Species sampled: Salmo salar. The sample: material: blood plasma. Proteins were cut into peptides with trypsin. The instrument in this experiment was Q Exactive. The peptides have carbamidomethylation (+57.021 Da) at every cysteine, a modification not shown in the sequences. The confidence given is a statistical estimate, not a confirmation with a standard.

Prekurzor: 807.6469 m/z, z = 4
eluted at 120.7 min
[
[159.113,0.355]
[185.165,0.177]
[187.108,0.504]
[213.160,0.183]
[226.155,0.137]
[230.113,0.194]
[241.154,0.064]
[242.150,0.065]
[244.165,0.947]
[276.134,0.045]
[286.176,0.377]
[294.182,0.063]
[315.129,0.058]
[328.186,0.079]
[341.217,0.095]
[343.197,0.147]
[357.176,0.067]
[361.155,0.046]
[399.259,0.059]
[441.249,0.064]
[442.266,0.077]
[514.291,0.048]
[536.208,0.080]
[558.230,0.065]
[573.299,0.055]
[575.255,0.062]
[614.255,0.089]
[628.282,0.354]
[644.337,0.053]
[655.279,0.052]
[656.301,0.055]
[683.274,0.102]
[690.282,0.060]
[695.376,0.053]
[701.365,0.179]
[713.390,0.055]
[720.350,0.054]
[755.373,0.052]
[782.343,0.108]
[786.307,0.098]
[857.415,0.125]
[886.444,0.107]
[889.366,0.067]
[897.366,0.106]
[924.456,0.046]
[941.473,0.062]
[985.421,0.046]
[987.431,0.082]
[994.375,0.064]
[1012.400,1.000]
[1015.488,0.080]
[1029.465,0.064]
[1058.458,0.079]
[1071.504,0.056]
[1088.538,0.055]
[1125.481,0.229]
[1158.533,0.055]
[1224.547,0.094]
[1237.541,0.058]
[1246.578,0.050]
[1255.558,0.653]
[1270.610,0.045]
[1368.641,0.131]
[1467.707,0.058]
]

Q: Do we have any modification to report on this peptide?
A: No modifications to list.

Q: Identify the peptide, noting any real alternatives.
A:
#1 SVVLDQANNFQAMTQLVIPEGDHFVDDPK | 99%

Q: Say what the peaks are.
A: y2 244.165; y6 720.350; y7 857.415; y9 1029.465; y11 1255.558; y11^2 628.282; y12 1368.641; y13 1467.707; b2 187.108; b3 286.176; b4 399.259; b5 514.291; b7 713.390; b9 941.473; b10 1088.538; y2-18 226.155; y11-18 1237.541; b7-18 695.376; b10-17 1071.504; b12-17 1270.610; a2 159.113; VL-28 internal 185.165; VL internal 213.160; TQ internal 230.113; QL internal 242.150; FQ internal 276.134; DQA internal 315.129; VLD internal 328.186; QLV internal 341.217; TQL internal 343.197; LDQ internal 357.176; MTQ internal 361.155; TQLV internal 442.266; PEGDH internal 536.208; PEGDHF internal 683.274